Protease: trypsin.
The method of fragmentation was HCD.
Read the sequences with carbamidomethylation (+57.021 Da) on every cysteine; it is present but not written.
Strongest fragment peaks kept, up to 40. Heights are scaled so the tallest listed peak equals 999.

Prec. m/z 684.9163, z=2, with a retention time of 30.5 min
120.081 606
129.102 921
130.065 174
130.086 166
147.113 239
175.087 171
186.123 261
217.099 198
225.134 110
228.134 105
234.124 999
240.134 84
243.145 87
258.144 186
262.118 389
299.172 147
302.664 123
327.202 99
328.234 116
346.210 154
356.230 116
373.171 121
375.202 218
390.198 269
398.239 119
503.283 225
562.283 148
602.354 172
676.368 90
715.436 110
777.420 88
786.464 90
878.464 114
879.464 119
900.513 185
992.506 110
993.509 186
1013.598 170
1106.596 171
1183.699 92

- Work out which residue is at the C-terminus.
  K, that is, lysine.

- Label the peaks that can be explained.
  147.113 = y1 +K; 390.198 = y3 +NE; 503.283 = y4 +I; 602.354 = y5 +V; 715.436 = y6 +I; 900.513 = y8 +NA; 1013.598 = y9 +L; 1183.699 = y11 +GL; 186.123 = b2 +GK; 243.145 = b3 +G; 356.230 = b4 +L; 129.102 = y1-H2O; 130.086 = y1-NH3; 258.144 = y2-H2O; 373.171 = y3-NH3; 225.134 = b3-H2O; 328.234 = a4; 299.172 = int LNA; 327.202 = int VIN; 398.239 = int GLLN

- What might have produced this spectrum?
  GKGLLNAIVINEK [confident, 99%]

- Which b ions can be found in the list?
  b2, b3 and b4.

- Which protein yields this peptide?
  Ornithine aminotransferase (EmuJ_001032200, U6I0U1), residues 345 to 357.